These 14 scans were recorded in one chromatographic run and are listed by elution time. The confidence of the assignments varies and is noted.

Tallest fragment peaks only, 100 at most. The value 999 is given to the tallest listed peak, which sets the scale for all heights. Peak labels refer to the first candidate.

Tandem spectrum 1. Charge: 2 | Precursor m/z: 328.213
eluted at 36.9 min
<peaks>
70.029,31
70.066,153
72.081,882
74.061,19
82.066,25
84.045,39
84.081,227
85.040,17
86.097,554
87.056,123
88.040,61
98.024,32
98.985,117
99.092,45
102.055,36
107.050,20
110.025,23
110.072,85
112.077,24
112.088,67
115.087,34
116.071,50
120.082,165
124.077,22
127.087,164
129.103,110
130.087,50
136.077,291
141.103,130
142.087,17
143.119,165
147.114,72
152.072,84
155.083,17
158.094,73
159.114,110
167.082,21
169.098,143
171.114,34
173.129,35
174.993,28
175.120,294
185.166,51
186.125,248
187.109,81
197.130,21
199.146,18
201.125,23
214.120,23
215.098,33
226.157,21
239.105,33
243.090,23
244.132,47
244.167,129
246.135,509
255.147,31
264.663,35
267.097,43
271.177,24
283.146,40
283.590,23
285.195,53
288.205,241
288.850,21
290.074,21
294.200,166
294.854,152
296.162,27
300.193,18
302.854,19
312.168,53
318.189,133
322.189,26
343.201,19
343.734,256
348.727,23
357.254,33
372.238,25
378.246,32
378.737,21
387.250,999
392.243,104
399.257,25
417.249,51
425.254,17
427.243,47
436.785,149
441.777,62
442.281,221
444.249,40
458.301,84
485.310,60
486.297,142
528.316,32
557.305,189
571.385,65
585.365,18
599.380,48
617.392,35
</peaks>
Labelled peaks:
- y1 +K, 147.114
- y2 +P, 244.167
- y3 +L, 357.254
- y5 +GA, 485.310
- b2 +AV, 171.114
- y1-H2O, 129.103
- y1-NH3, 130.087
- y2-H2O, 226.157
- a2, 143.119
- imm. P, 70.066
- imm. V, 72.081
- imm. K-NH3, 84.081
- imm. L/I, 86.097
Ranked matches:
  AVGALPK: very low

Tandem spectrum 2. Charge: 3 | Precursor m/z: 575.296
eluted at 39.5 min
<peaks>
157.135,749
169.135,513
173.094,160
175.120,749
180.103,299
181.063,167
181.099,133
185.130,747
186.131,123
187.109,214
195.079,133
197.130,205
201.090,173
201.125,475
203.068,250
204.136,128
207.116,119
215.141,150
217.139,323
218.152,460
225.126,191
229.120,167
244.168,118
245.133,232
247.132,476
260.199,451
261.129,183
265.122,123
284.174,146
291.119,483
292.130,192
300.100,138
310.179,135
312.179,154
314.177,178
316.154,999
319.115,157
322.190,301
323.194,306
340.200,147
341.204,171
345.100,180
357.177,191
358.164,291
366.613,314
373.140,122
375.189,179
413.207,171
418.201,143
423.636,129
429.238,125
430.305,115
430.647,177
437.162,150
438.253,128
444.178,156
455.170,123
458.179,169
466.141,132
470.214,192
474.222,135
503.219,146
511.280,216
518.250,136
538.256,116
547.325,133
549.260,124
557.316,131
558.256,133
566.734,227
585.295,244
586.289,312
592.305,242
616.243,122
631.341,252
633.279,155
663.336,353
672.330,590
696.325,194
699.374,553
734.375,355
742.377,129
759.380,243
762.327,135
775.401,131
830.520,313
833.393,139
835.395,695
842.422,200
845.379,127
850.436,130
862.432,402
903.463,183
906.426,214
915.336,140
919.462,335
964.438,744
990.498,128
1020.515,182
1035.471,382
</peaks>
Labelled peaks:
- y2 +HK, 284.174
- y5 +GNH, 592.305
- y6 +A, 663.336
- y7 +A, 734.375
- b6, 586.289
- b7 +L, 699.374
- b8 +Y, 862.432
- b9 +G, 919.462
- b10 +A, 990.498
- y4-NH3, 518.250
Ranked matches:
  KLDGGDLYGAAAGNHHK: high
Backbone bonds with an ion: 8 of 16
From protein: Cuticle protein (101739502, A0A8R1WKA5)
Position in protein: 181-197

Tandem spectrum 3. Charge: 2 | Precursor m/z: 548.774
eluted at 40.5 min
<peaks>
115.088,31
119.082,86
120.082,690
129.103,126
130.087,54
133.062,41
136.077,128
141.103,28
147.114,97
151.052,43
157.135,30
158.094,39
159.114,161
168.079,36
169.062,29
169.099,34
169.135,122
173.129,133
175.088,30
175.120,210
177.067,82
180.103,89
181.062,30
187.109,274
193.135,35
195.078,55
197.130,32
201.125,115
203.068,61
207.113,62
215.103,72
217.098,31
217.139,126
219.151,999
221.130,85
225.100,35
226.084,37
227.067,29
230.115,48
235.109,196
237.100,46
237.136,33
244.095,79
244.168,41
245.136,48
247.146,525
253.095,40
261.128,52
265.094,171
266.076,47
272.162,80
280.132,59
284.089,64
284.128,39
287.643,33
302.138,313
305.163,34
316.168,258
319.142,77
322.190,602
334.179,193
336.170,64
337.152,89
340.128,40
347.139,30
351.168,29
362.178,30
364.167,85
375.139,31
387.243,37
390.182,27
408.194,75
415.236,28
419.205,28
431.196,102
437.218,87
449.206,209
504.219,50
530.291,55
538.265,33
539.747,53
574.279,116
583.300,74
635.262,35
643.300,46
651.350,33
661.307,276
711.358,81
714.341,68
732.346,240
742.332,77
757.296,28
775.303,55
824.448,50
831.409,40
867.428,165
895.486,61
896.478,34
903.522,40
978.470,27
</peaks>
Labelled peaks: nothing assigned
Ranked matches: not identified

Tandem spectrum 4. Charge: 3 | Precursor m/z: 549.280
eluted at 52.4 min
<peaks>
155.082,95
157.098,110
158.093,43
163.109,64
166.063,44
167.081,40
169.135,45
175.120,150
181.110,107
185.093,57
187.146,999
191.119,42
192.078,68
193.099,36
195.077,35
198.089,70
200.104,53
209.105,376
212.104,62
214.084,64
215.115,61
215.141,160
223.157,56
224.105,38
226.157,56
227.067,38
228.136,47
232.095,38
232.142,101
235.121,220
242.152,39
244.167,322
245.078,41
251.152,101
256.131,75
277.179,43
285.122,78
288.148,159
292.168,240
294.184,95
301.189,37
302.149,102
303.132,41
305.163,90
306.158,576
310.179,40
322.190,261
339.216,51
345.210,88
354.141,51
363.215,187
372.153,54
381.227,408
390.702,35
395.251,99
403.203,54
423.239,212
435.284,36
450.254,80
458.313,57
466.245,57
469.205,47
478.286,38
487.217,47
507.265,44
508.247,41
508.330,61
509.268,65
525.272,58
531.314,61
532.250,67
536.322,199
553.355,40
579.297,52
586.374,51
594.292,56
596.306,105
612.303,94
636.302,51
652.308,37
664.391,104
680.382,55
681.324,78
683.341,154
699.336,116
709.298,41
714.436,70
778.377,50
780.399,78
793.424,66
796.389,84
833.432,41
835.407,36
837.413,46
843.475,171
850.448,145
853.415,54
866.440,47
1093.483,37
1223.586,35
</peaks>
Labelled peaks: nothing assigned
Ranked matches: unknown

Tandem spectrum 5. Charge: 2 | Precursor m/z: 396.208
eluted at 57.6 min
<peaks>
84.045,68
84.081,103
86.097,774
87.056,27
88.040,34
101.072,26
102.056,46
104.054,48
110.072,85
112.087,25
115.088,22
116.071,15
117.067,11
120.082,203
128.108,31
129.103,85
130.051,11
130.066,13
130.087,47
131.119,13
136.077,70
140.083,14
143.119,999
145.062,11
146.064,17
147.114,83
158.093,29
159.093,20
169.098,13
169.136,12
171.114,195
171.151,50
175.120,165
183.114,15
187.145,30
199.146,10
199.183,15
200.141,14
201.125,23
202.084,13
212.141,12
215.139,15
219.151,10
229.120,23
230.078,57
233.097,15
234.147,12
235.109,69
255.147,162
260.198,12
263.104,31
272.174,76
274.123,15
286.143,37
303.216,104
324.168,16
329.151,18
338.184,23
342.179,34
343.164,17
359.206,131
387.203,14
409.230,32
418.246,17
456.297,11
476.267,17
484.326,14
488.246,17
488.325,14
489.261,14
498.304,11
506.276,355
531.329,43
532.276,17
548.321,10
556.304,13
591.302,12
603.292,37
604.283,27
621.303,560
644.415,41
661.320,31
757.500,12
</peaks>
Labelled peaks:
- y1 +R, 175.120
- y2 +P, 272.174
- y3 +S, 359.206
- y4 +F, 506.276
- y5 +D, 621.303
- b2 +GL, 171.114
- b3 +D, 286.143
- y1-NH3, 158.093
- y2-NH3, 255.147
- y3-NH3, 342.179
- y5-H2O, 603.292
- y5-NH3, 604.283
- a2, 143.119
- precursor-H2O^2, 387.203
- LD-CO internal, 201.125
- LD internal, 229.120
- FS internal, 235.109
- DF internal, 263.104
- imm. L/I, 86.097
- imm. D, 88.040
- imm. R-NH3, 112.087
- imm. F, 120.082
Ranked matches:
  GLDFSPR: moderate

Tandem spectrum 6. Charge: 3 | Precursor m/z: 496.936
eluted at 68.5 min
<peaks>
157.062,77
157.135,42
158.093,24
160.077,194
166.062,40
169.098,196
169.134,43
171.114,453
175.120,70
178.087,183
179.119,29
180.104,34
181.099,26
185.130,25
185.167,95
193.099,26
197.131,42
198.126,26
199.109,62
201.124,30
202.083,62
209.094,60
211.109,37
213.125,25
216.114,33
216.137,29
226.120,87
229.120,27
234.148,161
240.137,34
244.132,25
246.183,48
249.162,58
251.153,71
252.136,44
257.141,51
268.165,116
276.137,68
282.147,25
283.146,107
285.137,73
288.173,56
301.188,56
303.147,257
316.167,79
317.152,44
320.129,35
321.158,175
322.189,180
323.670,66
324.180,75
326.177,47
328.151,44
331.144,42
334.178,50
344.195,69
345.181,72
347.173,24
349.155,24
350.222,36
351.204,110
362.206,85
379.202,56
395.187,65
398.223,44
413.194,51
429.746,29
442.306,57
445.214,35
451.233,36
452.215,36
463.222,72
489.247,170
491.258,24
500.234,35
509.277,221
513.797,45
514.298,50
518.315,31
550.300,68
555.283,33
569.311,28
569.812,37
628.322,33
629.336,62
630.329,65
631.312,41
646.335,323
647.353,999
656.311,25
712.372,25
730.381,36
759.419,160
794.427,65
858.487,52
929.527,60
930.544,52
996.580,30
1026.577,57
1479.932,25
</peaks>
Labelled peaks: nothing assigned
Ranked matches: not identified

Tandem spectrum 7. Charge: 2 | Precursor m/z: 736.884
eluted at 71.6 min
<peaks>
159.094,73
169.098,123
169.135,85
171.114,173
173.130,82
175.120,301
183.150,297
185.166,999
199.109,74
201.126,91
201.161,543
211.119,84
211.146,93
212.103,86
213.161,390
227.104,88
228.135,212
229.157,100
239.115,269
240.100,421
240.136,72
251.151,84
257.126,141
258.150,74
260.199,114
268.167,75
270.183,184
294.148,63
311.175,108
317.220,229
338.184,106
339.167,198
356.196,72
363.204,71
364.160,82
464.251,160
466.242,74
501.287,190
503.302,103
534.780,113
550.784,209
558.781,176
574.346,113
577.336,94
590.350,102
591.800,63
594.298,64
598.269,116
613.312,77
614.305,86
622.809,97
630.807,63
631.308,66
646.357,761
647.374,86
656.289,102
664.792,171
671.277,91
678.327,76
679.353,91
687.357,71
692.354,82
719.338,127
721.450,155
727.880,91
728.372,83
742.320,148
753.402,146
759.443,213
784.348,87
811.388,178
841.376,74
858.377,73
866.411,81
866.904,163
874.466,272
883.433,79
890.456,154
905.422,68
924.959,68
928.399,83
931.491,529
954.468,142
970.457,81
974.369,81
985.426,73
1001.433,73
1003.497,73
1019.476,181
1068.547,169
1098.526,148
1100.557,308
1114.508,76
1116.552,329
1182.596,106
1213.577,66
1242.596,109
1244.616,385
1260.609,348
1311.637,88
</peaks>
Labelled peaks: nothing assigned
Ranked matches: no reliable match

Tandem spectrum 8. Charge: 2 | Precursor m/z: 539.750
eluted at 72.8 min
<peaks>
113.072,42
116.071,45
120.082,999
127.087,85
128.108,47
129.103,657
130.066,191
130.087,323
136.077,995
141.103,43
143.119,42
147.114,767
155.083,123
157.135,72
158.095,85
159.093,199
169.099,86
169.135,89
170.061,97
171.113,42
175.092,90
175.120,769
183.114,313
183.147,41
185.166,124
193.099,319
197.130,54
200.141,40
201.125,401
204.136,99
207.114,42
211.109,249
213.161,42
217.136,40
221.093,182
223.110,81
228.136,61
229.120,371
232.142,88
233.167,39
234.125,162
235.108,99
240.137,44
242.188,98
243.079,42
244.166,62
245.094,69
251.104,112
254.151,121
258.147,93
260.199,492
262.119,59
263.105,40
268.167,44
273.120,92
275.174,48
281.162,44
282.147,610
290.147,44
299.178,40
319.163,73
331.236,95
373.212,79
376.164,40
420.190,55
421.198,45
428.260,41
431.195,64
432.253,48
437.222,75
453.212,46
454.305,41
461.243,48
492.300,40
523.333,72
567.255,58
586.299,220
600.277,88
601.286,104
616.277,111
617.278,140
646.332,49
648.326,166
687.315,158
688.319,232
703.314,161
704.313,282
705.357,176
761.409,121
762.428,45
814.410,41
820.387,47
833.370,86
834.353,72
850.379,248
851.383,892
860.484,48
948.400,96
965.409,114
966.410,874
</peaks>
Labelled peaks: nothing assigned
Ranked matches: unidentified

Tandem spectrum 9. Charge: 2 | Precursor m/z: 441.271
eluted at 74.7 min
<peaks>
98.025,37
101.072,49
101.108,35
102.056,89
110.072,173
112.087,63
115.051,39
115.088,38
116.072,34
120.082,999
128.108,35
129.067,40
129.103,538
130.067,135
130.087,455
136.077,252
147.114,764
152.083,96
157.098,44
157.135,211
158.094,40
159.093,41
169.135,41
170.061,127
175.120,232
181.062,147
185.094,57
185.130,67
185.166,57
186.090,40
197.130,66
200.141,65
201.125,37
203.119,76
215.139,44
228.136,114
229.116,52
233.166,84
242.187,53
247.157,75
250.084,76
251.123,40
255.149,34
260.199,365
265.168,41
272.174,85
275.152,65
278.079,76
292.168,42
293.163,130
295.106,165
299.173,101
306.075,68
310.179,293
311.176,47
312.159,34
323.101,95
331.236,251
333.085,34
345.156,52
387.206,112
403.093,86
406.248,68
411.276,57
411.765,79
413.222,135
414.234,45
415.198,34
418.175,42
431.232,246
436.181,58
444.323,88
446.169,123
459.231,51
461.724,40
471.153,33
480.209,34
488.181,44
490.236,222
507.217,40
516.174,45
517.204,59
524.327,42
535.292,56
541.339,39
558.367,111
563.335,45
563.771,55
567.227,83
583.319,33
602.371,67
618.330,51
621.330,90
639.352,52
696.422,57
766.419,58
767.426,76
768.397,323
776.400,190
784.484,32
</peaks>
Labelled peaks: nothing assigned
Ranked matches: no reliable match

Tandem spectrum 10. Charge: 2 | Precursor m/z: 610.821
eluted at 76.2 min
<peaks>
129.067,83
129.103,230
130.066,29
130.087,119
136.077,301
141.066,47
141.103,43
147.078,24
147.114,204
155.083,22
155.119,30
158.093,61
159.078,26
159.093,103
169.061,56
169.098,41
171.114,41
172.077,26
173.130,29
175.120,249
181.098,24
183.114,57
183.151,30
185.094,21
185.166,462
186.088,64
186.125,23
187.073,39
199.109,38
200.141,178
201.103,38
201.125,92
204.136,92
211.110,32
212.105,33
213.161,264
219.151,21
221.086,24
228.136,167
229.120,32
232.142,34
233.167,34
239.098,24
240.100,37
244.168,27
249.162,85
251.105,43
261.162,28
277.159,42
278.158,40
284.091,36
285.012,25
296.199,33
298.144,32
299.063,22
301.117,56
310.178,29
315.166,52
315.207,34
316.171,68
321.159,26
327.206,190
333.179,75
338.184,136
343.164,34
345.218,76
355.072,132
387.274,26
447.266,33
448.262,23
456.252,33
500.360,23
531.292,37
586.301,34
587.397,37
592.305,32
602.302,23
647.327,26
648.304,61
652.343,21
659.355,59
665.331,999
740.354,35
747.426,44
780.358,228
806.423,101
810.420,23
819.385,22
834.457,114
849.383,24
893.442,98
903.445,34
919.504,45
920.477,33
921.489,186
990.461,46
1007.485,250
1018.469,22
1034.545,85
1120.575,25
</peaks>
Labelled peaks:
- y1 +R, 175.120
- y3 +LV, 387.274
- y4 +L, 500.360
- y5 +S, 587.397
- y6 +C(+57.02), 747.426
- y7 +S, 834.457
- y8 +S, 921.489
- b2 +AD, 187.073
- y1-NH3, 158.093
- b2-H2O, 169.061
- a2, 159.078
Ranked matches:
  ADLSSC(+57.02)SLLVR: high
Backbone bonds with an ion: 8 of 10
From protein: Dimethylargininase (A0A8R2HND0)
Position in protein: 255-265
Looks chimeric with: VLNIDPTEYR/2 at m/z 610.32, with b2 213.161, b3 327.206, y2 338.184, y5 665.331, y6 780.358, y7 893.442, y8 1007.485, y9 1120.575

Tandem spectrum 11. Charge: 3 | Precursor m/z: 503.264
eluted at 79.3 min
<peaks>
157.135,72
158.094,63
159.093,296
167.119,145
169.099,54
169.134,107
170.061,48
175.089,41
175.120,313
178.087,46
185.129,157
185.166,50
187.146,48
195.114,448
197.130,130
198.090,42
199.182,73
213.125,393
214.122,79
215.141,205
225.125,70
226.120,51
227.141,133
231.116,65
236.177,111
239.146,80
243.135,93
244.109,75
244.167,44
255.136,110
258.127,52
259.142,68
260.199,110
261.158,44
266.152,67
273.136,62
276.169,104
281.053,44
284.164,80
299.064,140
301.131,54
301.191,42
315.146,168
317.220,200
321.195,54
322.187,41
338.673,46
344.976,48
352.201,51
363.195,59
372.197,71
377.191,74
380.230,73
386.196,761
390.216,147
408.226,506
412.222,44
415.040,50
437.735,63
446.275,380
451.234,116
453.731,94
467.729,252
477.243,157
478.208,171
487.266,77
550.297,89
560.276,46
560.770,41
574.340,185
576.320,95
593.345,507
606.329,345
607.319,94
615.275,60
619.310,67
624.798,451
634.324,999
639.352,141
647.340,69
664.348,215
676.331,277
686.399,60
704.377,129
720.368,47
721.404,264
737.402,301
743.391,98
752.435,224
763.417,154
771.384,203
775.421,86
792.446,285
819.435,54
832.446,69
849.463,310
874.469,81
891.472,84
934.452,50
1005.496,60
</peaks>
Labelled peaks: nothing assigned
Ranked matches: unidentified

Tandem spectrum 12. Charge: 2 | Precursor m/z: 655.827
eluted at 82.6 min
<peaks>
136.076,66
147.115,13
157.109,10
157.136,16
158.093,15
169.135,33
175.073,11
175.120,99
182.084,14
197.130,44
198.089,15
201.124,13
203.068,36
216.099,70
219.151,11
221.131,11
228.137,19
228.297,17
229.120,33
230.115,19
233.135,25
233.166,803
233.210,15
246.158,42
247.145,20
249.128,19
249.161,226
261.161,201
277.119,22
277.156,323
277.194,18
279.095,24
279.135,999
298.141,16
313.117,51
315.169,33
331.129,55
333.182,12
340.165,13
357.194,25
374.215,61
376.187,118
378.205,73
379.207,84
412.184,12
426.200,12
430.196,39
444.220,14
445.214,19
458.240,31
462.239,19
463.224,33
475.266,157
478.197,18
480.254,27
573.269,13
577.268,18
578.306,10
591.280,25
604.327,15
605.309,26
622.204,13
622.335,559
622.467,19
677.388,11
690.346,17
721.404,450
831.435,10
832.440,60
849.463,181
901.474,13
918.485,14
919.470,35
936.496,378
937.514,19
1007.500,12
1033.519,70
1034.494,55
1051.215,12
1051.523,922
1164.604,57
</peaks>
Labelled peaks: nothing assigned
Ranked matches: unassigned
Some peaks fit a peptide that may have been co-isolated: FLDSQVFTQAR/2 at m/z 656.34, with y1 175.120, y2 246.158, b2 261.161, y3 374.215, b3 376.187, y4 475.266, b5 591.280, y5 622.335, b6 690.346, y6 721.404, y7 849.463, y8 936.496, y9 1051.523, y10 1164.604

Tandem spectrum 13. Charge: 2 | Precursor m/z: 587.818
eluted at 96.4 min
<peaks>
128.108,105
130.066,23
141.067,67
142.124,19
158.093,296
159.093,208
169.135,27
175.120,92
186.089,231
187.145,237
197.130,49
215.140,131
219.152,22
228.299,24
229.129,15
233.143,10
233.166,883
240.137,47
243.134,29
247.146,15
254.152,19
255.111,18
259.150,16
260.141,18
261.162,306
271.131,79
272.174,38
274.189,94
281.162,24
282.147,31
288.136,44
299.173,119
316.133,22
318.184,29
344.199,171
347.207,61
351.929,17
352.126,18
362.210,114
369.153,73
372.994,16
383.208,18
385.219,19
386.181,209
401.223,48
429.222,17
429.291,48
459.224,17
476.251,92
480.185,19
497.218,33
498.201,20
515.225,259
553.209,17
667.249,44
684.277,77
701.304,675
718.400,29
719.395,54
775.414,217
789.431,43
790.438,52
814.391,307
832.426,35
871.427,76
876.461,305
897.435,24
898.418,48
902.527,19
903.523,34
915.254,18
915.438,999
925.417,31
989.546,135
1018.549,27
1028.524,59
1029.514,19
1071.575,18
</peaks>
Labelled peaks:
- y1 +R, 175.120
- y3 +TA, 347.207
- y4 +E, 476.251
- y6 +WL, 775.414
- y7 +T, 876.461
- y8 +L, 989.546
- b2 +NA, 186.089
- b3 +L, 299.173
- y2-NH3, 229.129
- y4-NH3, 459.224
- b3-H2O, 281.162
- b3-NH3, 282.147
- a2, 158.093
- LTW-H2O internal, 383.208
- LTW internal, 401.223
- imm. W, 159.093
Ranked matches:
  NALTWLETAR: high
Backbone bonds with an ion: 6 of 9
From protein: 97 kDa heat shock protein (101745384, A0A8R2C6R9)
Position in protein: 757-766

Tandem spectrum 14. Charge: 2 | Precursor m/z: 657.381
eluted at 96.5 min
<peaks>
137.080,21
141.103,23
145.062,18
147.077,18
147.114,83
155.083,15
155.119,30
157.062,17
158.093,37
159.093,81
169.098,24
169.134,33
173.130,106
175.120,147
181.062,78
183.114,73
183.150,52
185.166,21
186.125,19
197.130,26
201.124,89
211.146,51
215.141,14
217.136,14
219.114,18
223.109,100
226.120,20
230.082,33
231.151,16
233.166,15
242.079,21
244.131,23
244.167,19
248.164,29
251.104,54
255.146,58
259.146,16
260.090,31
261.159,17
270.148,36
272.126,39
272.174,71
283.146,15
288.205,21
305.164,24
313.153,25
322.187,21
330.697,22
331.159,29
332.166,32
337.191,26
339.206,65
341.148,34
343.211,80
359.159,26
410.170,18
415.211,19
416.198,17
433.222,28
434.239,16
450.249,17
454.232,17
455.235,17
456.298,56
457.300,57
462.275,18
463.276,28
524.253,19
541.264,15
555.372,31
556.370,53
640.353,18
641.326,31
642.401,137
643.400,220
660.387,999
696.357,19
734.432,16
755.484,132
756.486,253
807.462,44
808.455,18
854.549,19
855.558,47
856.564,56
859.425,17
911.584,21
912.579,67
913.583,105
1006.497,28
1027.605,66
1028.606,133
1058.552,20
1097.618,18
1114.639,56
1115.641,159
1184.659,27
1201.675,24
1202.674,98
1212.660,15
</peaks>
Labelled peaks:
- y1 +R, 175.120
- y2 +P, 272.174
- y3 +A, 343.211
- y4 +I, 456.298
- y5 +V, 555.372
- y6 +S, 642.401
- y7 +L, 755.484
- y8 +V, 854.549
- y9 +G, 911.584
- b2 +LS, 201.124
- y1-NH3, 158.093
- y2-NH3, 255.146
- b2-H2O, 183.114
- b3-H2O, 270.148
- b6-H2O, 541.264
- a2, 173.130
Ranked matches:
  LSSDGVLSVIAPR: very high
Backbone bonds with an ion: 10 of 12
From protein: Heat shock protein hsp 19.9 (Hsp19.9, Q5R1P7)
Position in protein: 132-144

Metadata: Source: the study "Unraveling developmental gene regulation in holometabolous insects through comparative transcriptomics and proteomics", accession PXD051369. Species of origin: Bombyx mori. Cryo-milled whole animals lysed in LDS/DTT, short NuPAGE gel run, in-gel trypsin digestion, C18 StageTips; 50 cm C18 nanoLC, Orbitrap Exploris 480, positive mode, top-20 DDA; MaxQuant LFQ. Sample details: material: whole animal; time: egg, freshly laid (white); stage: egg. The digesting enzyme was trypsin. Fragmentation by HCD; spectra measured on Orbitrap Exploris 480.